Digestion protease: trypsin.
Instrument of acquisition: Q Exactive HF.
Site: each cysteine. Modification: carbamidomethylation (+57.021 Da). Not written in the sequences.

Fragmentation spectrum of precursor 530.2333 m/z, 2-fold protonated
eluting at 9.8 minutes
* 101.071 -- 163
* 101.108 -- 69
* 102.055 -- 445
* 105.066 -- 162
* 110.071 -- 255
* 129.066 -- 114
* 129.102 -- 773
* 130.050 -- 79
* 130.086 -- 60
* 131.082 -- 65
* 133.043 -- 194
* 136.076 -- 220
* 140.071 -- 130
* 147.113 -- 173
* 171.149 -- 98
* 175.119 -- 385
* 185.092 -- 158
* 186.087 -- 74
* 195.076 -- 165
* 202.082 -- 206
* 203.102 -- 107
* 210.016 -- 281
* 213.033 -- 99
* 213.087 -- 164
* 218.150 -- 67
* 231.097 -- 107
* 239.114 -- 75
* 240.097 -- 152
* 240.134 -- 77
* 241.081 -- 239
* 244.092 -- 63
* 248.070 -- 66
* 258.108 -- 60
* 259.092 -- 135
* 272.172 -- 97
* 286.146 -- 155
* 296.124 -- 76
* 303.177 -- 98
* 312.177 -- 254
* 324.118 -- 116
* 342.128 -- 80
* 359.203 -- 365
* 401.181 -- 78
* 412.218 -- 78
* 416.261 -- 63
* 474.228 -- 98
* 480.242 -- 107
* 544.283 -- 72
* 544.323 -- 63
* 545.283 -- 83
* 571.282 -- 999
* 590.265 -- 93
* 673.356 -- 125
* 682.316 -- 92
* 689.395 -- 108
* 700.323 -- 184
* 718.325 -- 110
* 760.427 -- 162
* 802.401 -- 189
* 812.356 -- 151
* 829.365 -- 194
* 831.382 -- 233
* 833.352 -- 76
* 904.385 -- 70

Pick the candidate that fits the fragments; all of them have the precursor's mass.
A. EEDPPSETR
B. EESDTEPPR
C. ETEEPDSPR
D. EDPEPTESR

C, peptide ETEEPDSPR.

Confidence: firm
Peaks accounted for: 175.119 y1, 272.172 y2, 359.203 y3, 474.228 y4, 571.282 y5, 286.146 y5^2, 700.323 y6, 829.365 y7, 231.097 b2, 682.316 y6-18, 213.087 b2-18, 342.128 b3-18, 102.055 a1, 203.102 a2